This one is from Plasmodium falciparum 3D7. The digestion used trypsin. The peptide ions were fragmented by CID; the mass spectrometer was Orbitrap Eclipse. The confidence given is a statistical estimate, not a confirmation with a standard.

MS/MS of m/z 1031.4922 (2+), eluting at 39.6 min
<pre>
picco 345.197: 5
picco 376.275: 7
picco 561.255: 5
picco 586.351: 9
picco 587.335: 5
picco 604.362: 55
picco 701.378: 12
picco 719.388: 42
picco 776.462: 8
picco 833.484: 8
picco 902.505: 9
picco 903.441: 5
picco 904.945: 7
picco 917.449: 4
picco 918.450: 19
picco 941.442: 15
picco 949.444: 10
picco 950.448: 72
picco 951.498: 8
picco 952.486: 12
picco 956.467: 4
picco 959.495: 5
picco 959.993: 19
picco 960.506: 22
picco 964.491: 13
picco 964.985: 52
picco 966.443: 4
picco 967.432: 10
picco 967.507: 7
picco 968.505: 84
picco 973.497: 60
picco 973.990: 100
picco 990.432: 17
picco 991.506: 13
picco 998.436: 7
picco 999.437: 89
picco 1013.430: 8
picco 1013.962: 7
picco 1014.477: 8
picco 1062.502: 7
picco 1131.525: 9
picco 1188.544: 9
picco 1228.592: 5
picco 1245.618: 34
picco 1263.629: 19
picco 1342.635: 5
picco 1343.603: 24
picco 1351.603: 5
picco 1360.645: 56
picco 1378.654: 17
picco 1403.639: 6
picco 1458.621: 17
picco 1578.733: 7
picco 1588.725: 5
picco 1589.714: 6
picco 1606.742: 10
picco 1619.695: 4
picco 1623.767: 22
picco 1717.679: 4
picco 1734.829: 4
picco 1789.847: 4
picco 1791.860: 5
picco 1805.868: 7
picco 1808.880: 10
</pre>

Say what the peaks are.
m/z 376.275: y1 +K[+229.1629]
m/z 604.362: y3 +NN
m/z 719.388: y4 +D
m/z 1062.502: y7 +NND
m/z 776.462: b4
m/z 833.484: b5 +G
m/z 1343.603: b9
m/z 1458.621: b10 +D
m/z 586.351: y3-H2O
m/z 587.335: y3-NH3
m/z 701.378: y4-H2O
m/z 1131.525: y8-H3PO4
m/z 1188.544: y9-H3PO4
m/z 1351.603: y10-H3PO4
m/z 1578.733: y12-H3PO4
m/z 902.505: b6-H3PO4
m/z 1245.618: b9-H3PO4
m/z 1360.645: b10-H3PO4
m/z 1588.725: b12-H3PO4

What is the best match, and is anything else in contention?
[+229.1629]-RNLYGS[+79.9663]NNDDNNK[+229.1629] (confidence 99%)